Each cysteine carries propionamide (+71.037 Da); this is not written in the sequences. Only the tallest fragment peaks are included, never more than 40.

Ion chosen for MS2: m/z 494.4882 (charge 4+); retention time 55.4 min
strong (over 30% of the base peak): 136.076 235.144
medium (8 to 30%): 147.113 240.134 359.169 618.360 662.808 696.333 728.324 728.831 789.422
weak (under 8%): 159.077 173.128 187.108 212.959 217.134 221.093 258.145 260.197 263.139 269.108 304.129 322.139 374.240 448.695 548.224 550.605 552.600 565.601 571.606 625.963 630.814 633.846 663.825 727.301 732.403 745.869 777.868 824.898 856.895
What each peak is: 147.113 y(1), 260.197 y(2), 374.240 y(3), 618.360 y(5), 732.403 y(6), 789.422 y(7), 662.808 y(11)++, 728.324 y(12)++, 777.868 y(13)++, 552.600 y(14)+++, 856.895 y(15)++, 571.606 y(15)+++, 625.963 y(16)+++, 263.139 b(2), 630.814 y(11)-CH4SO++, 696.333 y(12)-CH4SO++, 745.869 y(13)-CH4SO++, 235.144 a(2), 159.077 GT internal, 221.093 YG internal, 240.134 GTV-H2O internal, 258.145 GTV internal, 269.108 MH internal, 304.129 YGT-H2O internal, 322.139 YGT internal, 359.169 NPF internal, 136.076 imm Y, 728.831 y(12)++ M+1
Match: VYGTVMHM(+15.99)NHGNPFNLK
Certainty: 0.80
Other candidates: VYGTVM(+15.99)HMNHGNPFNLK (0.20)
Measured neutral mass: 1973.924 Da

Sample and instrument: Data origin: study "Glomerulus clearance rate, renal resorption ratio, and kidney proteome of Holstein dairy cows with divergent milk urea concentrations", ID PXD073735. Taxon: Bos taurus. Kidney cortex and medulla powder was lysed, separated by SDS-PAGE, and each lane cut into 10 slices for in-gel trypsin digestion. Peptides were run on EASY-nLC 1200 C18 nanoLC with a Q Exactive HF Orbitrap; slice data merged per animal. Cleavage enzyme: trypsin. Instrument used: Q Exactive HF.